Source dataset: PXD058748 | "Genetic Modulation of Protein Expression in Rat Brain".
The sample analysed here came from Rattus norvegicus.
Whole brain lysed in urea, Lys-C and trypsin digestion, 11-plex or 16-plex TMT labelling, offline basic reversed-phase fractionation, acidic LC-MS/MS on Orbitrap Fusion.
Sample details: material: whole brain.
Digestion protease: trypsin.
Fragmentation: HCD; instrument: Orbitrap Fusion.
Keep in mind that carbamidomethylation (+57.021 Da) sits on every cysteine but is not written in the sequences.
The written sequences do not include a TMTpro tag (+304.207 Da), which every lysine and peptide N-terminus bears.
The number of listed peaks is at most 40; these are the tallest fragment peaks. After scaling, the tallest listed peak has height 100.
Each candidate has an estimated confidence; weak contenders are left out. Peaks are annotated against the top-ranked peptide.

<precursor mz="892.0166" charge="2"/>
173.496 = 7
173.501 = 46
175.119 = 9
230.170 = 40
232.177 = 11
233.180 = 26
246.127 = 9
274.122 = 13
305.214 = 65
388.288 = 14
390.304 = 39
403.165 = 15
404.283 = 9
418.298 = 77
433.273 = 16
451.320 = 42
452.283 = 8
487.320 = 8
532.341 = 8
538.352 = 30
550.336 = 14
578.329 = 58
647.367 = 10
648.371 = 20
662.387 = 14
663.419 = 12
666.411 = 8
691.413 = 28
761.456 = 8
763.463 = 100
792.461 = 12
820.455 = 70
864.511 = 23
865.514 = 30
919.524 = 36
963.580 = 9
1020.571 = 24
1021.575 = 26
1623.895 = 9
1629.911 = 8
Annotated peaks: y1 +K (451.320), y2 +S (538.352), y3 +Q (666.411), y4 +P (763.463), y5 +T (864.511), y6 +V (963.580), b1 +L (418.298), b2 +C (578.329), b3 +I (691.413), b4 +E (820.455), b5 +V (919.524), b6 +T (1020.571), a1 (390.304), a2 (550.336), a3 (663.419), a4 (792.461), int CI-CO (246.127), int CI (274.122), int CIE (403.165), tag ion (305.214), b6 M+1 (1021.575)
Best hit: LCIEVTPQSK
Confidence in the match: confident, 99%
Modifications: only the fixed ones | Molecular formula: C66[13C]14H137N15[15N]4O23S | Matched intensity: 70% | Bond coverage: 9 of 9 | Protein's organism: Rattus norvegicus